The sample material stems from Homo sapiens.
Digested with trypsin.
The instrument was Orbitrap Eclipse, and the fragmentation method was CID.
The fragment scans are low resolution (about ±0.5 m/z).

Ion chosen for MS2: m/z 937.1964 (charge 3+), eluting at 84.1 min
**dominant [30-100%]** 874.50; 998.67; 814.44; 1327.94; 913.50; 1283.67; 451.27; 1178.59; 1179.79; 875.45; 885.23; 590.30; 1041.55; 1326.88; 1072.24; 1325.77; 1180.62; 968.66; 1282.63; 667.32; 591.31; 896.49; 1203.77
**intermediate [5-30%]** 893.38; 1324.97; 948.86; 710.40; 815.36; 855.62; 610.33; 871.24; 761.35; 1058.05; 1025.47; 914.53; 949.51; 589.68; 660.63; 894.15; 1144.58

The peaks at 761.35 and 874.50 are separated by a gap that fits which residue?
Delta = 113.15; match: leucine or isoleucine (L/I) (residue mass 113.08).

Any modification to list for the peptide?
Yes (a TMTpro tag on the N-terminus and a TMTpro tag on K19).

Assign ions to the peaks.
451.27 [y1] | 589.68 [y7++] | 667.32 [y3] | 710.40 [b10++] | 761.35 [b4] | 814.44 [y4] | 815.36 [y4 13C] | 855.62 [y12++] | 874.50 [b5] | 875.45 [b5 13C] | 885.23 [b13++] | 913.50 [y5] | 914.53 [y5 13C] | 948.86 [b14++] | 968.66 [y14++] | 998.67 [b15++] | 1025.47 [y15++] | 1041.55 [y6] | 1072.24 [b16++] | 1144.58 [y17-NH3++ or y17-H2O++] | 1178.59 [y7] | 1203.77 [y18++]

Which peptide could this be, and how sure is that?
[TMTpro]-VTQQLPEYGVLVHQVFSEK[TMTpro], firm, 99%

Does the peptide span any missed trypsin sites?
Missed sites: 0.